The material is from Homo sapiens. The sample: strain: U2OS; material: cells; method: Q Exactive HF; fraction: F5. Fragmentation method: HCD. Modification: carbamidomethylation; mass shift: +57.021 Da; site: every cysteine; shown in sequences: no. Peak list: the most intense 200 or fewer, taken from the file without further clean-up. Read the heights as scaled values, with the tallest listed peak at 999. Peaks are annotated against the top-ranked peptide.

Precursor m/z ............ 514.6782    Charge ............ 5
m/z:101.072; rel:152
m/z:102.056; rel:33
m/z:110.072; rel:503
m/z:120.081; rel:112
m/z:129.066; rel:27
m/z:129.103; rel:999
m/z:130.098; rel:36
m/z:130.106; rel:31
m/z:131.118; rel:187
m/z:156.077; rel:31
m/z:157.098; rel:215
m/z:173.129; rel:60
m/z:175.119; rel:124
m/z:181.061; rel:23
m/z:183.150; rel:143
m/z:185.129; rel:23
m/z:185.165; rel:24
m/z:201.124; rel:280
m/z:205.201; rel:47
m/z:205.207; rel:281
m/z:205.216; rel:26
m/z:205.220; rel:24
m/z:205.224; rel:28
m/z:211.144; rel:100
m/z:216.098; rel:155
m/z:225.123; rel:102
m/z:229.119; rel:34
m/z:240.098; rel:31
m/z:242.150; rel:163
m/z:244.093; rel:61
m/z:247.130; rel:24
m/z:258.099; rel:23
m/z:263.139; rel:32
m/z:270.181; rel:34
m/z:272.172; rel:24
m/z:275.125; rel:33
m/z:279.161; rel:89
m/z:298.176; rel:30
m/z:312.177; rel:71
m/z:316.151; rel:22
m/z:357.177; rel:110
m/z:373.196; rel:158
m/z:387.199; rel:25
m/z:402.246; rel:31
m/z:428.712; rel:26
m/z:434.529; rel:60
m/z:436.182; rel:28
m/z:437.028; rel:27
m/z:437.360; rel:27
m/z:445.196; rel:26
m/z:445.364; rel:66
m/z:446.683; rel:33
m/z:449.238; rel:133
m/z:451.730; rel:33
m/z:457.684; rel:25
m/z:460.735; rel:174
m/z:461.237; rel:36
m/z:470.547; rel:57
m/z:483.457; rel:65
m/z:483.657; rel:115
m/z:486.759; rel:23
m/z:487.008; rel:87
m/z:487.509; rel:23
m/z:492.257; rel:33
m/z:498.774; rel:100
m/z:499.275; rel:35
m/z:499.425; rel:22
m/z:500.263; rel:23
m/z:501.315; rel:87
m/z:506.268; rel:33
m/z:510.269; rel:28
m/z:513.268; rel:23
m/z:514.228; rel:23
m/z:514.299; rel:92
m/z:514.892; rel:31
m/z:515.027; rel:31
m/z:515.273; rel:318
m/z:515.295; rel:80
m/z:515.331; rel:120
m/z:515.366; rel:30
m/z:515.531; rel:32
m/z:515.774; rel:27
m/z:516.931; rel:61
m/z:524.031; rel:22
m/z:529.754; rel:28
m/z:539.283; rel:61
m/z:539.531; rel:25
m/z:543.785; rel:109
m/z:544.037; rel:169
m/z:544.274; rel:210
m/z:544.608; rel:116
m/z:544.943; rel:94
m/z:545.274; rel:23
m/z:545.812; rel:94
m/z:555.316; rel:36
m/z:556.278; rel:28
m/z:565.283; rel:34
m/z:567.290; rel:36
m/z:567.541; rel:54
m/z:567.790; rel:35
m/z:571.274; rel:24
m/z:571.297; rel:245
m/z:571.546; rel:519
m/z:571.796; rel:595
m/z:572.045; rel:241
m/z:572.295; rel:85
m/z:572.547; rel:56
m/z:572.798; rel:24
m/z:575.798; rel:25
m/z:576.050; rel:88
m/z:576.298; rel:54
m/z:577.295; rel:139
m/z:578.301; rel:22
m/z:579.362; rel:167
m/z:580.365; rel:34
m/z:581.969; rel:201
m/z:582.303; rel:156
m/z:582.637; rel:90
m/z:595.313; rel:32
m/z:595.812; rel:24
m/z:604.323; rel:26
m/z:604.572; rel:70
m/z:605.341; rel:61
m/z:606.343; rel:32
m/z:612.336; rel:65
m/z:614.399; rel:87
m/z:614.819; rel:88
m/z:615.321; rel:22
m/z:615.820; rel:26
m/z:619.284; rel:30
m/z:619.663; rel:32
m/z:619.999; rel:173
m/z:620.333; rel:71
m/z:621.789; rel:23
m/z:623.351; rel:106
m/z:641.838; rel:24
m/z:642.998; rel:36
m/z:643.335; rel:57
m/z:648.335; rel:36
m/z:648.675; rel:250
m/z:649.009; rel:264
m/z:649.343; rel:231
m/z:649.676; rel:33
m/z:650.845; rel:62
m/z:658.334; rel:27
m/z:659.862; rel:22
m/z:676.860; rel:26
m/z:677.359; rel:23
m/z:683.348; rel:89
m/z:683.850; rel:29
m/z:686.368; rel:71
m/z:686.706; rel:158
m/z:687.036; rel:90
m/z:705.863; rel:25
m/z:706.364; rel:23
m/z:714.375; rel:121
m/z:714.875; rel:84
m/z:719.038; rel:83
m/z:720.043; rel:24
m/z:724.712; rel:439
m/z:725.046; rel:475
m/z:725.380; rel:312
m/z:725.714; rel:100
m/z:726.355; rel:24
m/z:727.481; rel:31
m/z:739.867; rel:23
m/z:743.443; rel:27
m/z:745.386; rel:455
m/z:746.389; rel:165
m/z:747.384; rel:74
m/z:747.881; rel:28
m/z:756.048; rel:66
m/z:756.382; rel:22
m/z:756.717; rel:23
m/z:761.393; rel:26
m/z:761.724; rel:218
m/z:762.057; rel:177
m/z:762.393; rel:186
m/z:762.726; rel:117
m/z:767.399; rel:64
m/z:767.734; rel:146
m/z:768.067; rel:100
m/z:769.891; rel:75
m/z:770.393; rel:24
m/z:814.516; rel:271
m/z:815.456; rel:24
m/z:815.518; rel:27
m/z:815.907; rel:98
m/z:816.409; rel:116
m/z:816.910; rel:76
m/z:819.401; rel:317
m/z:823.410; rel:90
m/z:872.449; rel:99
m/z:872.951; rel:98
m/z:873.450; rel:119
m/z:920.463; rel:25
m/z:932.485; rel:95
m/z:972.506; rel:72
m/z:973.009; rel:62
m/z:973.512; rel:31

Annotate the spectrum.
101.07 Q immonium, 110.07 H immonium, 129.10 a2, 130.11 a2 M+1, 157.10 b2, 175.12 y1, 225.12 y3²⁺, 270.18 b3, 312.18 y2, 316.15 int(DLS), 357.18 int(IQD), 373.20 y6²⁺, 428.71 y7-NH3²⁺, 449.24 y3, 483.46 y20⁵⁺, 483.66 y20⁵⁺ M+1, 544.27 y13³⁺, 544.61 y13³⁺ M+1, 544.94 y13³⁺ M+2, 545.27 y13³⁺ M+3, 565.28 y9²⁺, 571.27 int(PAQHH), 577.30 y4, 578.30 y4 M+1, 581.97 y14³⁺, 582.30 y14³⁺ M+1, 582.64 y14³⁺ M+2, 614.82 y10²⁺, 615.32 y10²⁺ M+1, 615.82 y10²⁺ M+2, 619.66 y15³⁺, 648.34 y5, 648.68 y16³⁺, 649.01 y16³⁺ M+1, 649.34 y16³⁺ M+2, 649.68 y16³⁺ M+3, 683.35 y11²⁺, 683.85 y11²⁺ M+1, 686.37 y17³⁺, 686.71 y17³⁺ M+1, 687.04 y17³⁺ M+2, 724.71 y18³⁺, 725.05 y18³⁺ M+1, 725.38 y18³⁺ M+2, 725.71 y18³⁺ M+3, 745.39 y6, 746.39 y6 M+1, 767.40 y19³⁺, 767.73 y19³⁺ M+1, 768.07 y19³⁺ M+2, 815.91 y13²⁺, 816.41 y13²⁺ M+1, 816.91 y13²⁺ M+2, 872.45 y14²⁺, 872.95 y14²⁺ M+1, 873.45 y7, 972.51 y16²⁺, 973.01 y16²⁺ M+1, 973.51 y16²⁺ M+2

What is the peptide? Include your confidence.
GVIQDLSILHQHVQQQPAQHHR
Estimated probability: 0.99